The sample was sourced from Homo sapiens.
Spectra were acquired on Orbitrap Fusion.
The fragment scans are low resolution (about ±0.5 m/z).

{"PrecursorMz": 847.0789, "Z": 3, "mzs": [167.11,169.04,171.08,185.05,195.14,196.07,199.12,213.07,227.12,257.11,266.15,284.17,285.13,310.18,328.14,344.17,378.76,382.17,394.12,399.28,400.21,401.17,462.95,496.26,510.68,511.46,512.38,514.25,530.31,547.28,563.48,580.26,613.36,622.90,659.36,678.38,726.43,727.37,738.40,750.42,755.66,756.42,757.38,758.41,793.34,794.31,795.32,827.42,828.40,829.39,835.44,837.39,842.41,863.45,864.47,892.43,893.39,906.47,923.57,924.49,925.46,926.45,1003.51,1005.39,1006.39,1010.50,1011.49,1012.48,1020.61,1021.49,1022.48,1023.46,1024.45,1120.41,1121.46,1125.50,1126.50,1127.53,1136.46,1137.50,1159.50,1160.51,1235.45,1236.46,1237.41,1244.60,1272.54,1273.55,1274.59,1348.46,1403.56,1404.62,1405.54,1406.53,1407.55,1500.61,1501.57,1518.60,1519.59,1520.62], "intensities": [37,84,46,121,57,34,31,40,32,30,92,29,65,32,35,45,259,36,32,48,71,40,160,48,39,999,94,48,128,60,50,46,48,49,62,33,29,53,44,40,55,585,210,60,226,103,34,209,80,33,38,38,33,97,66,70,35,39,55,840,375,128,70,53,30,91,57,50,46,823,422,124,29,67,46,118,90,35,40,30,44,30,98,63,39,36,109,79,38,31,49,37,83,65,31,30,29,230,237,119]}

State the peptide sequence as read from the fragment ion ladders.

Since the precursor at m/z 847.0789 has charge 3+, its neutral mass is 2538.215 Da.

In the y series, reading runs from the C-terminus and begins at water plus a proton (19.018):
y 185.05: +166.03 = residues not identified by this step
y 530.31: +345.26 = residues not identified by this step
y 659.36: +129.05 = E
y 756.42: +97.06 = P
y 827.42: +71.00 = A
y 924.49: +97.07 = P
y 1021.49: +97.00 = P
y 1136.46: +114.97 = D
Spacing between the final y ion and MH+: 1402.76 = residues not identified by this step

b ions, from the N-terminus, starting at a proton (1.007):
b2 171.08: +170.07 = a gap (could be A + V, or G + L/I, in either order)
b3 284.17: +113.09 = L/I
b4 399.28: +115.11 = D
b5 514.25: +114.97 = D
b7 726.43: +212.18 = a gap (could be D + P, or L/I + V, in either order)
b8 863.45: +137.02 = H
b9 1010.50: +147.05 = F
b10 1125.50: +115.00 = D
b11 1272.54: +147.04 = F
b12 1403.56: +131.02 = M
b13 1518.60: +115.04 = D

That gives (170.07 Da)LDD(212.18 Da)HFDFMDPPAPE(345.26 Da)(166.03 Da); these steps do not settle the rest. I and L are not distinguished.

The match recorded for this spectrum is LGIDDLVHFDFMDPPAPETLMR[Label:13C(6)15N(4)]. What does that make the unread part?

170.07 Da is LG, whose residues add up to 170.106.
212.18 Da is LV, whose residues add up to 212.152.
345.26 Da is TLM, whose residues add up to 345.172.
166.03 Da is R[Label:13C(6)15N(4)], whose residues add up to 166.109.
Calculated mass 2538.216 Da; observed 2538.215 Da.

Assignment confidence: 99%
Fragment assignments: y1 185.05, y4 530.31, y5 659.36, y6 756.42, y6^2 378.76, y7 827.42, y8 924.49, y8^2 462.95, y9 1021.49, y9^2 511.46, y10 1136.46, b2 171.08, b3 284.17, b4 399.28, b5 514.25, b7 726.43, b8 863.45, b9 1010.50, b10 1125.50, b11 1272.54, b12 1403.56, b13 1518.60, b16^2 892.43, b18^2 1005.39, y1-H2O 167.11, y6-H2O 738.40, y8-H2O 906.47, y9-H2O 1003.51, b3-H2O 266.15, b5-H2O 496.26, b13-H2O 1500.61, y6 iso1 757.38, y7 iso1 828.40, b8 iso1 864.47, y8 iso1 925.46, b9 iso1 1011.49, y9 iso1 1022.48, b10 iso1 1126.50, y10 iso1 1137.50, b11 iso1 1273.55, b12 iso1 1404.62, b13-H2O iso1 1501.57, b13 iso1 1519.59